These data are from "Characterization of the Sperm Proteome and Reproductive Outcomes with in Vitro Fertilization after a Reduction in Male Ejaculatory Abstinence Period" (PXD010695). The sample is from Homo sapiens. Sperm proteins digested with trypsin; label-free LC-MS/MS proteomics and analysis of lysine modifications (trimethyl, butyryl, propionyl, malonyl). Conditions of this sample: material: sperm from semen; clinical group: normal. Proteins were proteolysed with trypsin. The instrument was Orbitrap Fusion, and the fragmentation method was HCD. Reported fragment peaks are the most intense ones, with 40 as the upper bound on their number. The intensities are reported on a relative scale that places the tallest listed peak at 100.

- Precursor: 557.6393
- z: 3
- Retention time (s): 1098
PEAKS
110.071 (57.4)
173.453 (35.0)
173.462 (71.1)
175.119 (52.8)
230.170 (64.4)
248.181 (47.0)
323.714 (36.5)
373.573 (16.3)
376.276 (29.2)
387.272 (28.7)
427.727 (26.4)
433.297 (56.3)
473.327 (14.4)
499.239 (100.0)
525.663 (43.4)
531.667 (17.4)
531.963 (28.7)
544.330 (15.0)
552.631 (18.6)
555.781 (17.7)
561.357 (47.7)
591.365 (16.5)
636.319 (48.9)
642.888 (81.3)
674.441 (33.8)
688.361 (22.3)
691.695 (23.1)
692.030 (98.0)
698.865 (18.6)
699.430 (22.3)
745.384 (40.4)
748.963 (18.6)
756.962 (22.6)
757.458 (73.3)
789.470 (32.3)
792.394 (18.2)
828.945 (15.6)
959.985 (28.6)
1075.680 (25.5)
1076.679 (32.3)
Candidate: (+229.16)-NWASGHDLQGK(+229.16)
ID confidence: very high, 99%
Other possibilities: none close
Molecular formula: C68[13C]8H117N19[15N]2O21 | Error: +1.1 ppm | Backbone bonds with an ion: 7 of 10 | Neutral mass: 1669.896 Da
Ions assigned: 376.276 is y(1), 433.297 is y(2), 561.357 is y(3), 674.441 is y(4), 789.470 is y(5), 688.361 is b(4), 745.384 is b(5), 499.239 is b(7)^2, 555.781 is b(8)^2, 544.330 is y(3)-17, 110.071 is H immonium, 230.170 is intact tag